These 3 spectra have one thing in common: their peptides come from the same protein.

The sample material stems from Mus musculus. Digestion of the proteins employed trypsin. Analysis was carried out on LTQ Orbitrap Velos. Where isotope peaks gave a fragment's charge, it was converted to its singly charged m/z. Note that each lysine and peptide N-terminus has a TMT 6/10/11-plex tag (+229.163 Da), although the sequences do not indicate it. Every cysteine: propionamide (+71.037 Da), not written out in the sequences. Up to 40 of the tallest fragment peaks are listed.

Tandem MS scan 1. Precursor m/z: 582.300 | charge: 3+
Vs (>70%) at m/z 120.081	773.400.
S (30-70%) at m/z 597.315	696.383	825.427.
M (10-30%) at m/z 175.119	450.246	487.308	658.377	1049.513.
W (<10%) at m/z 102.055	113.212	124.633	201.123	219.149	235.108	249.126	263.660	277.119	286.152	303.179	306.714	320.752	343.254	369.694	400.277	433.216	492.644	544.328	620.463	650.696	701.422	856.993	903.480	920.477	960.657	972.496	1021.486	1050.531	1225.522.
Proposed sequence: LGSGNDFEVFFQR
Est. probability: 99%
Ions assigned:
immonium E: 102.055
immonium F: 120.081
y1: 175.119
internal FE-CO: 249.126
internal FE: 277.119
y2-NH3: 286.152
y2: 303.179
b1: 343.254
b2: 400.277
y3-NH3: 433.216
y3: 450.246
b3: 487.308
b4: 544.328
y4: 597.315
b5: 658.377
y5: 696.383
b6: 773.400
y6: 825.427
b7: 920.477
y7: 972.496
b8: 1049.513

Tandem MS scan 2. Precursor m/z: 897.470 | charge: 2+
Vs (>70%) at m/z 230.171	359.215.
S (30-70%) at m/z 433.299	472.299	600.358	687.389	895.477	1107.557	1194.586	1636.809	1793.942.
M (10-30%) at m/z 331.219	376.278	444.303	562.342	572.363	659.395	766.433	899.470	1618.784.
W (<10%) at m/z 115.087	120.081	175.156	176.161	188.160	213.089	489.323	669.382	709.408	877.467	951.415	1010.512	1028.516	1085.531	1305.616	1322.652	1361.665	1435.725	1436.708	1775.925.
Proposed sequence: ELQSPDEGFEGK
Est. probability: 99%
Ions assigned:
immonium F: 120.081
internal PD: 213.089
whole tag: 230.171
a1: 331.219
b1: 359.215
y1: 376.278
y2: 433.299
a2: 444.303
b2: 472.299
y3: 562.342
a3: 572.363
b3: 600.358
a4: 659.395
b4-H2O: 669.382
b4: 687.389
y4: 709.408
y5: 766.433
y6-H2O: 877.467
y6: 895.477
b6: 899.470
y7: 1010.512
b7: 1028.516
b8: 1085.531
y8: 1107.557
y9: 1194.586
y10-NH3: 1305.616
y10: 1322.652
y11: 1435.725
p: 1793.942

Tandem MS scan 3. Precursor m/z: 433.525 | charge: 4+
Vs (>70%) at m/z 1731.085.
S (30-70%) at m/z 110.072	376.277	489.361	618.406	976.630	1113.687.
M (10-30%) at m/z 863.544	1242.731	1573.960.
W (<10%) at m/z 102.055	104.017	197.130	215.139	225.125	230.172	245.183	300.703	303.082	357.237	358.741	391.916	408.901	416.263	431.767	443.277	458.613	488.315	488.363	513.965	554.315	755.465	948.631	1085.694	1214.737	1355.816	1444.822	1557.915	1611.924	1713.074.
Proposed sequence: KEFLHELK
Est. probability: 99%
Ions assigned:
immonium E: 102.055
immonium H: 110.072
whole tag: 230.172
y2++: 245.183
y3-H2O++: 300.703
b2++: 358.741
y1: 376.277
y2: 489.361
y3: 618.406
y4: 755.465
b3: 863.544
a4: 948.631
b4: 976.630
a5: 1085.694
b5: 1113.687
a6: 1214.737
b6: 1242.731
b7: 1355.816
p: 1731.085

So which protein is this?
Glutamate carboxypeptidase 2 (Folh1, O35409).

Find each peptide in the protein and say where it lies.
KEFLHELK (61-68), ELQSPDEGFEGK (482-493), LGSGNDFEVFFQR (517-529).

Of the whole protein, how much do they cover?
In residues: 33 of 752, or 4%.